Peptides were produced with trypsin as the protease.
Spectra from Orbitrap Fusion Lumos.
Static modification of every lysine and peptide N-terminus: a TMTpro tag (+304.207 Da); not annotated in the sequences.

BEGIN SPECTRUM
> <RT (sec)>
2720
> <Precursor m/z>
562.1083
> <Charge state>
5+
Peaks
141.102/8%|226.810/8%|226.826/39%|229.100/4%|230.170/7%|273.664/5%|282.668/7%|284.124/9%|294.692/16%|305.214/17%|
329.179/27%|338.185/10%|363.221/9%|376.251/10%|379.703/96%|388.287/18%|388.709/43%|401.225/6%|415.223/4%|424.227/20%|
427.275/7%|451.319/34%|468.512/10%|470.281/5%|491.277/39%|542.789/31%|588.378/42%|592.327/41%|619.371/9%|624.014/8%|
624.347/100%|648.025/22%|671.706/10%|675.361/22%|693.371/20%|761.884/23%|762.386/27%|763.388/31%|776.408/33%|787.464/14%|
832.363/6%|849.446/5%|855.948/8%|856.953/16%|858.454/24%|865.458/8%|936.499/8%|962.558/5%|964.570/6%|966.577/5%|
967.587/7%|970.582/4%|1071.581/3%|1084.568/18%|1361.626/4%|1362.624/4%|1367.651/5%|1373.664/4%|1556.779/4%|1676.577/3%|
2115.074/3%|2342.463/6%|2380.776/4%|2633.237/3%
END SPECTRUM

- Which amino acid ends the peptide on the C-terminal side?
  Residue: lysine (K).

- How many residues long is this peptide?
  Length: 18 residues.

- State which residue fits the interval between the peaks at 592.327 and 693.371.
  The peaks are 101.044 apart, matching threonine (T) with residue mass 101.048.

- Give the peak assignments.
  451.319 (y(1)+ +K); 588.378 (y(2)+ +H); 294.692 (y(2)++); 363.221 (y(3)++ +H); 1084.568 (y(6)+ +PMM); 542.789 (y(6)++); 624.347 (y(11)+++); 648.025 (y(12)+++ +A); 671.706 (y(13)+++ +A); 376.251 (b(1)+ +A); 491.277 (b(2)+ +D); 592.327 (b(3)+ +T); 693.371 (b(4)+ +T); 865.458 (b(6)+ +TA); 936.499 (b(7)+ +A); 675.361 (b(4)-H2O+); 776.408 (b(5)-H2O+); 229.100 (PM internal); 284.124 (PAD internal); 619.371 (DAK internal); 787.464 (PADAK internal); 305.214 (tag ion)

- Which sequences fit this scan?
  ADTTTAAPADAKPMMHHK
Certainty: 99%
Other possibilities: nothing close

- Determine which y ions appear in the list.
  y1, y2, y3, y6, y11, y12 and y13.

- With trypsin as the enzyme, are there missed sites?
  None were missed.

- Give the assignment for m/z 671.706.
  m/z 671.706 corresponds to y(13)+++, i.e. the last 13 residues (AAPADAKPMMHHK), charge 3+.